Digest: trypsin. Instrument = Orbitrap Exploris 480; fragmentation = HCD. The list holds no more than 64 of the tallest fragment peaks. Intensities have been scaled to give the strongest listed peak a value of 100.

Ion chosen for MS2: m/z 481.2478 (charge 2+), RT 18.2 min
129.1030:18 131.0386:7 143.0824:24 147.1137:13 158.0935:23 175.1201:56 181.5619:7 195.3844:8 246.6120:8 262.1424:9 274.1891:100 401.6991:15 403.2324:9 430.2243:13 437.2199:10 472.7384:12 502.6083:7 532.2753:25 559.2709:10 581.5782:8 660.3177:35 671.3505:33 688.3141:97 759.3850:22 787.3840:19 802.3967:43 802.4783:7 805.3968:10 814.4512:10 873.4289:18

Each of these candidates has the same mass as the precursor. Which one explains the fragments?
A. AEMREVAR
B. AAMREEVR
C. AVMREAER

Answer: B
Matching b and y ions: 2 for A, 9 for B and 2 for C.

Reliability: near certain
Ion assignments: 175.12 is y1 | 274.19 is y2 | 403.23 is y3 | 532.28 is y4 | 143.08 is b2 | 430.22 is b4 | 559.27 is b5 | 688.31 is b6 | 787.38 is b7 | 158.09 is y1-NH3 | 671.35 is y5-NH3 | 802.40 is y6-NH3 | 401.70 is y6-NH3^2 | 873.43 is y7-NH3 | 437.22 is y7-NH3^2 | 660.32 is a6 | 759.39 is a7 | 472.74 is precursor-NH3^2